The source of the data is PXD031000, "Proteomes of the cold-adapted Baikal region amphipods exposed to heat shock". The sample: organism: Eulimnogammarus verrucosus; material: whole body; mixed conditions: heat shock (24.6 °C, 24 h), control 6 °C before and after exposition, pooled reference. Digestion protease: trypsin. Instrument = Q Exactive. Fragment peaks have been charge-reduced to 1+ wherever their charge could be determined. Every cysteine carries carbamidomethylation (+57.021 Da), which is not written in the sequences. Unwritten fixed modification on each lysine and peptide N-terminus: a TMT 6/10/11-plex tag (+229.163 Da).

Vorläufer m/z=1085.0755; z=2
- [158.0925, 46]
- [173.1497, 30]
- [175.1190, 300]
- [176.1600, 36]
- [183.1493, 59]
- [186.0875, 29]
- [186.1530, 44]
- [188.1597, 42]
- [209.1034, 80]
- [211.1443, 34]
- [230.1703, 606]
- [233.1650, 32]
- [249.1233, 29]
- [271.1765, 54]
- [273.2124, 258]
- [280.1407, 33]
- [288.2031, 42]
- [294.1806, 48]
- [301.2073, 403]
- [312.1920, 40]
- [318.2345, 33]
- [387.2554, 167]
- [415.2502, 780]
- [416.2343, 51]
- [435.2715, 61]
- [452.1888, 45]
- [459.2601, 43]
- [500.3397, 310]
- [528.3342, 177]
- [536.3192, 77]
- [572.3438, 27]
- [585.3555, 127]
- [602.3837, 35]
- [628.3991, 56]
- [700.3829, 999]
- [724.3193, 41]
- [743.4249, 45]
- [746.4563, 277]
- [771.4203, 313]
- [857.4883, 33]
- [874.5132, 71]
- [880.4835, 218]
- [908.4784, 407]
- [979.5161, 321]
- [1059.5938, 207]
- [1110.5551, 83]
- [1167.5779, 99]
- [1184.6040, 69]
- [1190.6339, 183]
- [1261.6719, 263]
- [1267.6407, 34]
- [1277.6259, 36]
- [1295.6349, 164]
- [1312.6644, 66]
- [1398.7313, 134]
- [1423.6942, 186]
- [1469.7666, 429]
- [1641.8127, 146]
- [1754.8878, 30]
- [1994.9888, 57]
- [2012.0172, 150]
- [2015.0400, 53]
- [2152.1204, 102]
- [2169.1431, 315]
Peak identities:
158.0925,y1-NH3
175.1190,y1
183.1493,PI-CO internal
186.0875,GQ internal
209.1034,AH internal
211.1443,PI internal
230.1703,tag ion
249.1233,TF internal
271.1765,y2-NH3
273.2124,a1
280.1407,AHA internal
288.2031,y2
294.1806,PIT-H2O internal
301.2073,b1
312.1920,PIT internal
387.2554,a2
415.2502,b2
435.2715,y3
459.2601,PITF internal
500.3397,a3
528.3342,b3
536.3192,y4
572.3438,PITFL internal
585.3555,b4
700.3829,b5
743.4249,a6
746.4563,y6
771.4203,b6
857.4883,y7-NH3
874.5132,y7
880.4835,a7
908.4784,b7
979.5161,b8
1059.5938,y9
1110.5551,b9
1167.5779,b10
1190.6339,y10
1261.6719,y11
1267.6407,a11
1277.6259,b11-H2O
1295.6349,b11
1398.7313,y12
1423.6942,b12
1469.7666,y13
1641.8127,y15
1754.8878,y16
2169.1431,p
Top hit: ANIGDAHAMGQQPITFLR
Confidence: 99%
Elemental formula: C92[13C]4H154N27[15N]O27S; Monoisotopic mass: 2168.1363 Da; Precursor mass error: +0.0 ppm; Intensity explained: 90%; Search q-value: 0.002; Stretches of unproven order: P13-I14